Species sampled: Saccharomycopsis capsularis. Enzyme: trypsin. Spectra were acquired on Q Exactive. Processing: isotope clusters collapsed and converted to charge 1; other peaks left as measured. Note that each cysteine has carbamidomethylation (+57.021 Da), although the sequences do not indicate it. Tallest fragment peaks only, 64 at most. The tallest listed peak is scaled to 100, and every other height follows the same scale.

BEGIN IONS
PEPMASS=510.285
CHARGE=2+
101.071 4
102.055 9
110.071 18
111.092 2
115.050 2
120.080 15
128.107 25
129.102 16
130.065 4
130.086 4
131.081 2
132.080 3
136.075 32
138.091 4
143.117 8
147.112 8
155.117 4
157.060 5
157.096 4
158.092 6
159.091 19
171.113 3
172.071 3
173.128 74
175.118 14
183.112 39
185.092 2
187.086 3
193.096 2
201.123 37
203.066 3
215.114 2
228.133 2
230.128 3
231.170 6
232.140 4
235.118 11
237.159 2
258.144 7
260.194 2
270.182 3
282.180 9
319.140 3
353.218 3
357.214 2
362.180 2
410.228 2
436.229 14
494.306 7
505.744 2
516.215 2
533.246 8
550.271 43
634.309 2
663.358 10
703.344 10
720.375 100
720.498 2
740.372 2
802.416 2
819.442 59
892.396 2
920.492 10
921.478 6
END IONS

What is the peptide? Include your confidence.
1. VTVGINGFGR (confidence 0.99)

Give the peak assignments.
{"120.08": "imm(F)", "129.10": "VG-CO internal", "143.12": "GI-CO internal", "157.10": "VG internal", "158.09": "y1-NH3", "171.11": "GI internal", "172.07": "NG internal", "173.13": "a2", "175.12": "y1", "183.11": "b2-H2O", "201.12": "b2", "215.11": "y2-NH3", "228.13": "IN internal", "232.14": "y2", "258.14": "TVG internal", "270.18": "VGI internal", "282.18": "b3-H2O", "319.14": "NGF internal", "357.21": "b4", "362.18": "y3-NH3", "410.23": "y8++", "436.23": "y4", "533.25": "y5-NH3", "550.27": "y5", "663.36": "y6", "703.34": "y7-NH3", "720.38": "y7", "802.42": "y8-NH3", "819.44": "y8", "920.49": "y9"}

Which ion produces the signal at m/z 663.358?
The annotation at m/z 663.358 is y6, which stands for the last 6 residues (INGFGR), charge 1+.

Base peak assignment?
What appears at m/z 720.375 is y7, namely the last 7 residues (GINGFGR), charge 1+.

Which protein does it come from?
Glyceraldehyde-3-phosphate dehydrogenase (DASC09_001690, A0AAV5QDP2, Saccharomycopsis crataegensis), residues 2 to 11.